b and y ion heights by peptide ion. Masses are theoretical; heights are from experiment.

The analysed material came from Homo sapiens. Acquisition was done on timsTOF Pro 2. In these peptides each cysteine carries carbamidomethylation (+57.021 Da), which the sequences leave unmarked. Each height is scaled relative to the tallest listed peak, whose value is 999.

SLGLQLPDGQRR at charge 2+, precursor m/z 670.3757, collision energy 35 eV
{258.145, 697} b3+
{371.229, 674} b4+
{499.287, 999} b5+
{516.300, 976} y4+
{612.372, 558} b6+
{631.327, 883} y5+
{709.424, 488} b7+
{728.380, 651} y6+
{824.451, 720} b8+
{969.522, 511} y8+
{1009.531, 534} b10+
{1165.632, 232} b11+

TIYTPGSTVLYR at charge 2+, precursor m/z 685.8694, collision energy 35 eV
{215.139, 111} b2+
{378.202, 380} b3+
{451.266, 79} y3+
{479.250, 182} b4+
{550.335, 166} y4+
{651.382, 222} y5+
{738.414, 349} y6+
{795.436, 373} y7+
{892.489, 999} y8+
{993.536, 87} y9+
{1156.600, 206} y10+

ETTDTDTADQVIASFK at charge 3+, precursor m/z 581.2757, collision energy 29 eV
{294.181, 443} y2+
{332.145, 358} b3+
{381.213, 999} y3+
{452.250, 424} y4+
{565.334, 405} y5+
{664.403, 377} y6+
{764.294, 207} b7+
{792.461, 368} y7+
{978.525, 189} y9+

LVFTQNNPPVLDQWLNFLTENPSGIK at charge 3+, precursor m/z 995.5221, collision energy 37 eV
{317.218, 999} y3+
{501.303, 680} y5+
{615.346, 507} y6+
{817.420, 333} b7+
{845.436, 507} y8+
{958.520, 145} y9+
{1036.047, 159} y18++
{1219.632, 145} y11+
{1332.716, 333} y12+
{1338.705, 492} b12+

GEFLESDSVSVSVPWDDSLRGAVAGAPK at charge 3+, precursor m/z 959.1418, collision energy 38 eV
{334.140, 395} b3+
{372.224, 369} y4+
{447.224, 336} b4+
{513.806, 92} y11++
{576.266, 722} b5+
{663.298, 210} b6+
{770.399, 504} y15++
{778.325, 101} b7+
{819.934, 495} y16++
{863.450, 529} y17++
{865.357, 84} b8+
{912.984, 915} y18++
{956.500, 999} y19++
{964.426, 285} b9+
{1006.034, 361} y20++
{1049.550, 638} y21++
{1051.458, 210} b10+
{1103.519, 84} b20++
{1107.063, 243} y22++
{1150.526, 92} b11+
{1150.579, 92} y23++
{1215.101, 823} y24++
{1217.082, 84} b23++
{1237.558, 227} b12+
{1271.643, 403} y25++
{1345.177, 285} y26++
{1539.791, 92} y15+

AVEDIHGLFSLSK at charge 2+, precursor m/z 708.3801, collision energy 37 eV
{234.145, 242} y2+
{300.155, 248} b3+
{347.229, 178} y3+
{415.182, 999} b4+
{434.261, 481} y4+
{528.266, 423} b5+
{581.329, 251} y5+
{665.325, 392} b6+
{694.413, 199} y6+
{722.347, 126} b7+
{751.435, 662} y7+
{835.431, 490} b8+
{888.494, 662} y8+
{982.499, 67} b9+
{1001.578, 172} y9+
{1069.531, 162} b10+
{1116.605, 270} y10+
{1182.615, 43} b11+
{1245.647, 273} y11+
{1269.647, 236} b12+
{1344.716, 116} y12+

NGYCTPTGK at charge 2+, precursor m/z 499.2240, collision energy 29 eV
{305.182, 965} y3+
{335.135, 364} b3+
{402.235, 972} y4+
{503.282, 851} y5+
{663.313, 999} y6+
{826.376, 236} y7+
{883.398, 74} y8+

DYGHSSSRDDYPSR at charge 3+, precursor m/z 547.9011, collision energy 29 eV
{262.151, 26} y2+
{279.098, 89} b2+
{336.119, 60} b3+
{359.204, 190} y3+
{445.691, 19} b8++
{454.715, 58} y7++
{473.178, 39} b4+
{498.231, 58} y8++
{503.205, 98} b9++
{522.267, 545} y4+
{541.747, 349} y9++
{560.210, 47} b5+
{560.718, 117} b10++
{585.263, 999} y10++
{637.294, 130} y5+
{642.250, 31} b11++
{653.792, 256} y11++
{682.303, 716} y12++
{690.776, 10} b12++
{734.274, 70} b7+
{734.292, 10} b13++
{752.321, 44} y6+
{763.835, 11} y13++
{890.375, 28} b8+
{995.454, 46} y8+
{1005.402, 59} b9+
{1283.492, 19} b11+

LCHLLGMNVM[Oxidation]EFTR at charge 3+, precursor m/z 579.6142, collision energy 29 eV
{274.122, 999} b2+
{276.167, 447} y2+
{411.181, 149} b3+
{552.278, 552} y4+
{637.349, 358} b5+
{699.313, 149} y5+
{798.381, 149} y6+
{825.411, 149} b7+